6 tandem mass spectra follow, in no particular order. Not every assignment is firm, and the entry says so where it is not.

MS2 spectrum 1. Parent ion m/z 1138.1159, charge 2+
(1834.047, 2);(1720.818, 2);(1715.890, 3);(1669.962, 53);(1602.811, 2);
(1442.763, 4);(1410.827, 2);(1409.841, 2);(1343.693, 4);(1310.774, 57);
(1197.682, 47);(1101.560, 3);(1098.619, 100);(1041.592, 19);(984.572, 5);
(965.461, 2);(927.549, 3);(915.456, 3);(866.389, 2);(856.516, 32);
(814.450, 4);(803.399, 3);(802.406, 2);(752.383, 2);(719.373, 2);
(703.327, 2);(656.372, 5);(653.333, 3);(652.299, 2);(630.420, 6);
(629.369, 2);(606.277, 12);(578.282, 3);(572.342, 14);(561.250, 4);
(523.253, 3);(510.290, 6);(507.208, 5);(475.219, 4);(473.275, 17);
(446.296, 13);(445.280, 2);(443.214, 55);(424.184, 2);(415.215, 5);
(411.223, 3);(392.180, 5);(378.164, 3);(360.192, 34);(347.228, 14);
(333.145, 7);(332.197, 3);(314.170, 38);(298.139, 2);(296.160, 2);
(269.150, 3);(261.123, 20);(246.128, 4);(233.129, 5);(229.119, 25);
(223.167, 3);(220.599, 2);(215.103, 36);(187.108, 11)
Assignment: DVVEYPYVLVGGGAPEALVSLK, firm, 99%
Theoretical neutral mass: 2274.2148 Da
Error: +1.1 ppm
Cleavages seen: 16 of 21
Identified fragments: y3 = 347.228 | y4 = 446.296 | y6 = 630.420 | y8 = 856.516 | y9 = 927.549 | y10 = 984.572 | y11 = 1041.592 | y12 = 1098.619 | y13 = 1197.682 | y14 = 1310.774 | y15 = 1409.841 | y17 = 1669.962 | b2 = 215.103 | b3 = 314.170 | b4 = 443.214 | b5 = 606.277 | b6 = 703.327 | b7 = 866.389 | b8 = 965.461 | b3-H2O = 296.160 | a2 = 187.108 | a4 = 415.215 | a5 = 578.282 | int VE = 229.119 | int YP-CO = 233.129 | int YP = 261.123 | int APE = 298.139 | int PYV = 360.192 | int VEY = 392.180 | int PEAL = 411.223 | int YPY = 424.184 | int PYVL = 473.275 | int PEALV = 510.290 | int YPYV = 523.253 | int PYVLV = 572.342 | int PYVLVG = 629.369

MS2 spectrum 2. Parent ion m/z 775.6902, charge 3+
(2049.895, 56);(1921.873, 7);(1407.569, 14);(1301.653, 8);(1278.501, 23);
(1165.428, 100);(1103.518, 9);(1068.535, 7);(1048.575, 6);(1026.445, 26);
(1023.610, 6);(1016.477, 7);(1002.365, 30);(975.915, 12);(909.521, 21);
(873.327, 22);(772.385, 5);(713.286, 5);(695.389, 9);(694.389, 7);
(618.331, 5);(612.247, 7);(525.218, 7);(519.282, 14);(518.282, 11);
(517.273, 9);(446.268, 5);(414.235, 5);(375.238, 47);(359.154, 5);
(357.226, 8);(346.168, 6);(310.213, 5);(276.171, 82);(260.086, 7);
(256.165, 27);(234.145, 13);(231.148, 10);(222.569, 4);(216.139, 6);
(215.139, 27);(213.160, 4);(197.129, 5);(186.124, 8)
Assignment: FKVSGDVGKEIYEC[Carbamidomethyl]TSC[Carbamidomethyl]MSK, firm, 99%
Theoretical neutral mass: 2324.0487 Da
Error: +0.0 ppm
Cleavages seen: 11 of 19
Identified fragments: y2 = 234.145 | y4 = 525.218 | y5 = 612.247 | y6 = 713.286 | y7 = 873.327 | y8 = 1002.365 | y9 = 1165.428 | y10 = 1278.501 | y11 = 1407.569 | y17++ = 975.915 | y18 = 2049.895 | b2 = 276.171 | b3 = 375.238 | b3-H2O = 357.226 | int GK = 186.124 | int SGD = 260.086 | int VSGD = 359.154 | int VGKE = 414.235

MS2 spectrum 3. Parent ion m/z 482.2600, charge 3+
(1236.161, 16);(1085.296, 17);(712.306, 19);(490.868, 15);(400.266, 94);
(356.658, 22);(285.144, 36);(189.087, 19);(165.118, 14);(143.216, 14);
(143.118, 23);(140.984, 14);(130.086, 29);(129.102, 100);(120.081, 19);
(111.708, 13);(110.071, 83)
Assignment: TSIGIELESDPRK, tentative, 60%
Identified fragments: y3 = 400.266 | b2 = 189.087 | y1-H2O = 129.102 | y1-NH3 = 130.086

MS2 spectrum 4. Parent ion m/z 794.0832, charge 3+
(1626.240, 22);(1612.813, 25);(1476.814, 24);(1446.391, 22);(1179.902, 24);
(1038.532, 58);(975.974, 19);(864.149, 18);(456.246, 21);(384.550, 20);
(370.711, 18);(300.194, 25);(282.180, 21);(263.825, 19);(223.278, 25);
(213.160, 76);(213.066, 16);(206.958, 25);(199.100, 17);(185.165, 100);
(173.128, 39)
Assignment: VLSIQNIAC[Carbamidomethyl]ETLGTLEGMFRK, tentative, 60%
Identified fragments: y9 = 1038.532 | y14 = 1612.813 | b2 = 213.160 | b3 = 300.194 | y17-NH3++ = 975.974 | b3-H2O = 282.180 | a2 = 185.165

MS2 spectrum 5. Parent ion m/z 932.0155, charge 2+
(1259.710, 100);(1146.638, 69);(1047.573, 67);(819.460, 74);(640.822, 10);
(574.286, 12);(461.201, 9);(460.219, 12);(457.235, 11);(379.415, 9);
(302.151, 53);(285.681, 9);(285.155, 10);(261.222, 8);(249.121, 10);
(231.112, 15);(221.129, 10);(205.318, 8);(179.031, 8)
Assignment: FTAANVLVDLPFSEIVK, good, 90%
Theoretical neutral mass: 1862.0190 Da
Error: -1.3 ppm
Cleavages seen: 5 of 16
Identified fragments: y7 = 819.460 | y9 = 1047.573 | y10 = 1146.638 | y11 = 1259.710 | b2 = 249.121 | b2-H2O = 231.112 | b3-H2O = 302.151 | a2 = 221.129 | int ANV = 285.155 | int PFSE = 461.201 | int PFSEI = 574.286

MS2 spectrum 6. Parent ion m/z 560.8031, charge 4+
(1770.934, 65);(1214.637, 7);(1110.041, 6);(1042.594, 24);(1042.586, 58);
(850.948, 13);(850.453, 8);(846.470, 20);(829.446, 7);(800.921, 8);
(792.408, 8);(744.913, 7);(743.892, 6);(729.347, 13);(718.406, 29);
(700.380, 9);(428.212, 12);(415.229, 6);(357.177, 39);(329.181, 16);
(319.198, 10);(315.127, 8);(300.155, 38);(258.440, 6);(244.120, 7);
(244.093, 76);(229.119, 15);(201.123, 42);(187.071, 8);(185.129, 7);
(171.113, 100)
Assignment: LGADIAVNSGKGDPVQGVKDATK, firm, 99%
Theoretical neutral mass: 2239.1808 Da
Error: +1.1 ppm
Cleavages seen: 12 of 22
Identified fragments: y3 = 319.198 | y7 = 718.406 | y8 = 846.470 | y10 = 1042.586 | y12 = 1214.637 | y14++ = 700.380 | y15++ = 743.892 | y16++ = 800.921 | y17++ = 850.453 | y18 = 1770.934 | b2 = 171.113 | b4 = 357.177 | y8-NH3 = 829.446 | y8-NH3++ = 415.229 | y16-NH3++ = 792.408 | a4 = 329.181 | int IA = 185.129 | int AD = 187.071 | int DI-CO = 201.123 | int DI = 229.119 | int GAD = 244.093 | int ADI = 300.155 | y17++ iso1 = 850.948

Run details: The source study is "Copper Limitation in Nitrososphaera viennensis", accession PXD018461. The sample originates from Nitrososphaera viennensis EN76. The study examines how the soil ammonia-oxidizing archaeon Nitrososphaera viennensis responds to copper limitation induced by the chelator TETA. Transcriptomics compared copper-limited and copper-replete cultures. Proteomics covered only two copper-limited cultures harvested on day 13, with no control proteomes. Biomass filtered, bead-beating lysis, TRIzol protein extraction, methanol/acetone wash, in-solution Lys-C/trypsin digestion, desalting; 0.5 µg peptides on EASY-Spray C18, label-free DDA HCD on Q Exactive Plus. Digestion protease: trypsin. Note that the instrument was Q Exactive Plus. Multiply charged fragments may be listed at their singly charged m/z, since the data were charge-deconvoluted.